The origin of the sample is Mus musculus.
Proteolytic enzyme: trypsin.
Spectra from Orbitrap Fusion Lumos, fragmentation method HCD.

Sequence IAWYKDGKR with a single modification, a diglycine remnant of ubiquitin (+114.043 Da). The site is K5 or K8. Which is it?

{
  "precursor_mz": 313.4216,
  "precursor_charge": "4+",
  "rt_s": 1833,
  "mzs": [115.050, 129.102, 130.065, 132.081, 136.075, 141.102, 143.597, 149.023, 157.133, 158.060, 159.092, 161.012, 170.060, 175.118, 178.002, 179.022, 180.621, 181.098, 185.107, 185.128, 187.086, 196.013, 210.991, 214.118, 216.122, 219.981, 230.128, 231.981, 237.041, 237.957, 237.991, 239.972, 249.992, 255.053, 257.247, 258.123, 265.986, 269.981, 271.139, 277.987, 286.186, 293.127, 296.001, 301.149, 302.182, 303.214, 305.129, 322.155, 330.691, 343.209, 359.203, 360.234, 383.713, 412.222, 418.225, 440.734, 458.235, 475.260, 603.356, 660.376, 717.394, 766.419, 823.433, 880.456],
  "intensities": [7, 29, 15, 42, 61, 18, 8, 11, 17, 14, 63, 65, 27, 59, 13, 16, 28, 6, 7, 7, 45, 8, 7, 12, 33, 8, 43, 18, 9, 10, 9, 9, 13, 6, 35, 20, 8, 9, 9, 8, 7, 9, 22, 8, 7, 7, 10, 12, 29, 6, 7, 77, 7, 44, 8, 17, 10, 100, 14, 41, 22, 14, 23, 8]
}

The site that agrees with y3 2+ at 180.621, y3 at 360.234 and y4 at 475.260 is K5 and not K8. Site: K5. Peptide: IAWYK(+114.04)DGKR.

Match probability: 99%
Matched peaks:
- immonium Y, 136.075
- y2-NH3 2+, 143.597
- a2, 157.133
- y4 3+, 159.092
- y1, 175.118
- y3 2+, 180.621
- b2, 185.128
- y2-NH3, 286.186
- internal DGK, 301.149
- y2, 303.214
- a3, 343.209
- y5 2+, 359.203
- y3, 360.234
- y6 2+, 440.734
- y4-NH3, 458.235
- y4, 475.260
- y5, 717.394
- y6, 880.456